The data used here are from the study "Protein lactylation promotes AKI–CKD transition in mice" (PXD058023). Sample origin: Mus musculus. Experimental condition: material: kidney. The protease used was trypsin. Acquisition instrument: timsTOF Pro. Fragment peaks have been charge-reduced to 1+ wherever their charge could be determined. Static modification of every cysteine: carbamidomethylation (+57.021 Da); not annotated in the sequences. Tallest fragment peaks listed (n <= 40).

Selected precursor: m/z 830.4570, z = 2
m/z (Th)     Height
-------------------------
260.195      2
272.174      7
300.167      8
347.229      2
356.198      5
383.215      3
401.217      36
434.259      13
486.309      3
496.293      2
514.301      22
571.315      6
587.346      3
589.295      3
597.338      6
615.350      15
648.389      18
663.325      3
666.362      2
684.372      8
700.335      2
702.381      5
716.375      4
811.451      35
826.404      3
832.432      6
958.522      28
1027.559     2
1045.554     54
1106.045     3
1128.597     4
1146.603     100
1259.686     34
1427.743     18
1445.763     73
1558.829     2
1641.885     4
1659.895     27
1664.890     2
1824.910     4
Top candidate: TLWITSFYK(hib)SSLK [90%]
Elemental formula: C80H122N16O22 | Mass error: +4.5 ppm | Source protein: Amino acid transporter heavy chain SLC3A1 (Slc3a1, Q91WV7) | Position in protein: 158-170 | Organism: Mus musculus
Ions assigned:
y2 +LK 260.20
y3 +S 347.23
y4 +S 434.26
y5 +K(hib) 648.39
y6 +Y 811.45
y7 +F 958.52
y8 +S 1045.55
y9 +T 1146.60
y10 +I 1259.69
y11 +W 1445.76
b3 +TLW 401.22
b4 +I 514.30
b5 +T 615.35
b6 +S 702.38
y9-H2O 1128.60
y11-H2O 1427.74
b4-H2O 496.29
b5-H2O 597.34
b6-H2O 684.37
a4 486.31
precursor 1659.90
LW-CO internal 272.17
LW internal 300.17